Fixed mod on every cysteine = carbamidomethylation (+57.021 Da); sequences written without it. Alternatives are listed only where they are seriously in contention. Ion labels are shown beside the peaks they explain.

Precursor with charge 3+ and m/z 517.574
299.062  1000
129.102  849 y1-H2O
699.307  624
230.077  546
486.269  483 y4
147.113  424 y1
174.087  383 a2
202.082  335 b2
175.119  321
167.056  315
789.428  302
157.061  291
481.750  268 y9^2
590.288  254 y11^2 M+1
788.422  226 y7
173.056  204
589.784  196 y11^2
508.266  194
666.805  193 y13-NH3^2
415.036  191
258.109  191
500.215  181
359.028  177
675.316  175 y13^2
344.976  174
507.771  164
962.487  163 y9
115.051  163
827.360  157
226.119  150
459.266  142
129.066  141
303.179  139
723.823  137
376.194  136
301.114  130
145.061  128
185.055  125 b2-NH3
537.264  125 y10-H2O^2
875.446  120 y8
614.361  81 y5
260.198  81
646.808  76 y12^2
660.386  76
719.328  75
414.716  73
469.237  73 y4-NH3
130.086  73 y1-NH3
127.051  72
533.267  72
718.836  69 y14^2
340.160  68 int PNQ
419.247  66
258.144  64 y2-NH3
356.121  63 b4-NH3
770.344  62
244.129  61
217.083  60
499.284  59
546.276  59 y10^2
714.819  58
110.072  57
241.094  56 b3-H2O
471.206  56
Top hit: NSGNSESSSSKPNQK
P(correct): 0.99
Modified residues: none | Formula: C59H99N21O28 | Theoretical neutral mass: 1549.6968 Da | Matched intensity: 41% | Cleavages seen: 11 of 14 | From protein: Zinc finger CCHC domain-containing protein 7 (ZCCHC7, Q8N3Z6) | Residues: 58-72 | Protein's organism: Homo sapiens | Observed mass: 1549.700 Da | Residues the ladder does not order: P12-Q14

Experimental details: Taxon: Homo sapiens. Recorded for this sample: material: cell line; strain: A2780CP70. Enzyme: trypsin. Fragmentation: HCD.